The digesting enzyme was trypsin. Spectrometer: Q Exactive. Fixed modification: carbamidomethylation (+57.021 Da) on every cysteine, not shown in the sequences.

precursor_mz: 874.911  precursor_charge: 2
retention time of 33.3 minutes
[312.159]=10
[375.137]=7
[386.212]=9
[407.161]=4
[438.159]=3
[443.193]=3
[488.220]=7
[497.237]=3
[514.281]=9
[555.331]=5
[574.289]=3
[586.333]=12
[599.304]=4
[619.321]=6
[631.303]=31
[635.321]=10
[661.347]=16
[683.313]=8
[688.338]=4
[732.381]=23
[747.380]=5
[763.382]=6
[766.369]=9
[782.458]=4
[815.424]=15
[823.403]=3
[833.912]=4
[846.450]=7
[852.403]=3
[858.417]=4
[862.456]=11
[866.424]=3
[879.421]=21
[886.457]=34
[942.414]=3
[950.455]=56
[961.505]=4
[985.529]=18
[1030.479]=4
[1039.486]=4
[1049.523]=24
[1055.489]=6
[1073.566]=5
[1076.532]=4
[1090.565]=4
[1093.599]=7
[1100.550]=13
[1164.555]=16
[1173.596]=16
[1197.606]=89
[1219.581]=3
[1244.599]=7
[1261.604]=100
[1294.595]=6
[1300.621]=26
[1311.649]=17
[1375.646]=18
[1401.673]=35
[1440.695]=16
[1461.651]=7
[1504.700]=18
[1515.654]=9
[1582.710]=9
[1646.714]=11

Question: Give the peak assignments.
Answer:
386.212	y3 +NPR
514.281	y4 +Q
661.347	y5 +F
732.381	y6 +A
879.421	y7 +M(ox)
950.455	y8 +A
1049.523	y9 +V
1164.555	y10 +D
1261.604	y11 +P
631.303	y11^2
1375.646	y12 +N
688.338	y12^2
1504.700	y13 +E
488.220	b4
815.424	y7-CH4SO
886.457	y8-CH4SO
985.529	y9-CH4SO
1100.550	y10-CH4SO
1197.606	y11-CH4SO
599.304	y11-CH4SO^2
1311.649	y12-CH4SO
1440.695	y13-CH4SO
852.403	b8-H2O
312.159	int. PDV
375.137	int. MEN

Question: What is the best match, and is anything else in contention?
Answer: {"IMENPDVAM(ox)AFQNPR": "99%"}

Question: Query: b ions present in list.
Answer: b4.

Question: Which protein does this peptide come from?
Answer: Protein TIC 40, chloroplastic (TIC40, Q9FMD5), residues 393 to 407; it is shared, with other genes numbering 2.